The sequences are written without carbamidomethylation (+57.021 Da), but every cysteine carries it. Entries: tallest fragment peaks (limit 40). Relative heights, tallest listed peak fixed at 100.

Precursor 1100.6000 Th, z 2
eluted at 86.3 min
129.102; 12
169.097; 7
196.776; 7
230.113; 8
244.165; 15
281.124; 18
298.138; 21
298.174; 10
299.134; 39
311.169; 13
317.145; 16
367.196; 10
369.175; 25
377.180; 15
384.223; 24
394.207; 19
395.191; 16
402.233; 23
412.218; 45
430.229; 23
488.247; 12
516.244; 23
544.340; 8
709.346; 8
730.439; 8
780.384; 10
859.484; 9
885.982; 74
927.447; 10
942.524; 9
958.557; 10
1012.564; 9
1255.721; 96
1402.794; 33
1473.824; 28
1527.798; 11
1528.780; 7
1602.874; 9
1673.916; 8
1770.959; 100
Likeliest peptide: GATSLPAEAFPSLVESVATKPK [0.99]
Mods: none
Chemical formula: C99H162N24O32
Protein match: Uncharacterized protein (AXG93_517s1380, A0A176VJN6)
Residues: 24-45
Organism: Marchantia polymorpha
Observed mass: 2199.185 Da
Marked peaks: 129.102 [y1-H2O]; 169.097 [PA internal]; 230.113 [b3]; 244.165 [y2]; 298.138 [PAE internal]; 298.174 [SLP internal]; 299.134 [b4-H2O]; 317.145 [b4]; 369.175 [PAEA internal]; 402.233 [a5]; 412.218 [b5-H2O]; 430.229 [b5]; 516.244 [PAEAF internal]; 544.340 [y5]; 709.346 [b8-H2O]; 730.439 [y7]; 780.384 [b9-H2O]; 859.484 [y8]; 885.982 [y17²⁺]; 927.447 [b10-H2O]; 942.524 [y18²⁺]; 958.557 [y9]; 1255.721 [y12]; 1402.794 [y13]; 1473.824 [y14]; 1602.874 [y15]; 1673.916 [y16]; 1770.959 [y17]

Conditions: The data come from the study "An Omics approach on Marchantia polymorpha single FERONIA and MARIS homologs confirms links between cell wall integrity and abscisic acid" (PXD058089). The sample analysed here came from Marchantia polymorpha. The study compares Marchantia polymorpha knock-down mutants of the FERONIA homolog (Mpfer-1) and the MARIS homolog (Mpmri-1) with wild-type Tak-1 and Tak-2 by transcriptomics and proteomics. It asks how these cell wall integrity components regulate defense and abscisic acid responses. Sample details: run type: fraction series; material: thallus with rhizoids; pooled conditions: Tak-1, Tak-2, Mpfer-1, Mpmri-1; extract: strong cation exchange fractionation; fraction: SCX fraction 8. Enzymatic digestion was performed using trypsin. Spectra from Q Exactive Plus, fragmentation method HCD.